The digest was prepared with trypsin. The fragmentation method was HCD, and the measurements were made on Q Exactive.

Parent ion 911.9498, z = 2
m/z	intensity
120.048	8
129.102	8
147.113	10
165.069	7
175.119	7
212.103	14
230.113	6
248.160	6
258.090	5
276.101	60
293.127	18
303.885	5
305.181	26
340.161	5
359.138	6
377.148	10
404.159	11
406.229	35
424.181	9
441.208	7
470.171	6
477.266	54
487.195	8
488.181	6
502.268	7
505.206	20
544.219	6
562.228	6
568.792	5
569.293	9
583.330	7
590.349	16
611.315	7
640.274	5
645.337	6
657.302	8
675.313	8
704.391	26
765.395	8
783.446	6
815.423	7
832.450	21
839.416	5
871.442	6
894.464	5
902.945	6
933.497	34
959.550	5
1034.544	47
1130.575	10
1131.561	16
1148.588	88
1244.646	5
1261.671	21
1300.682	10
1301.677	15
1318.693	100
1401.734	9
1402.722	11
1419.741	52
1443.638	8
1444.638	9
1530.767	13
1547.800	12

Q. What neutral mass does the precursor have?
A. 1821.885 Da [(m/z − 1.00728) × 2].

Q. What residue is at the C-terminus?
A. K = lysine.

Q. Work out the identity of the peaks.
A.
1318.693 → y13
1148.588 → y11
276.101 → b3
477.266 → y5
1419.741 → y14
1034.544 → y10
406.229 → y4
933.497 → y9
305.181 → y3
704.391 → y7
1261.671 → y12
832.450 → y8
505.206 → b5
590.349 → y6
1131.561 → y11-17
1301.677 → y13-17
212.103 → b3-64
1530.767 → y15-17
1547.800 → y15
404.159 → b4
1402.722 → y14-17
147.113 → y1
1300.682 → y13-18
377.148 → internal M(ox)QT
1130.575 → y11-18
1401.734 → y14-18
675.313 → b7
765.395 → y15-18^2
657.302 → b7-18
487.195 → b5-18
129.102 → y1-18
441.208 → b5-64
611.315 → b7-64
815.423 → y8-17
544.219 → b6-18
562.228 → b6
359.138 → internal M(ox)QT-18
230.113 → internal QT
902.945 → precursor-18^2
248.160 → y2
488.181 → b5-17
258.090 → b3-18
1244.646 → y12-17
340.161 → b4-64

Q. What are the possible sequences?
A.
1. GAM(ox)QTGLNTTQNIATGTK [99%]

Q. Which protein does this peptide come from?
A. Perilipin-4 (PLIN4, Q96Q06), residues 416 to 433.

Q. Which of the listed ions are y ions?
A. y1, y2, y3, y4, y5, y6, y7, y8, y9, y10, y11, y12, y13, y14 and y15.

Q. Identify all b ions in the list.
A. b3, b4, b5, b6 and b7.

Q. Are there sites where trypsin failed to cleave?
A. None were missed.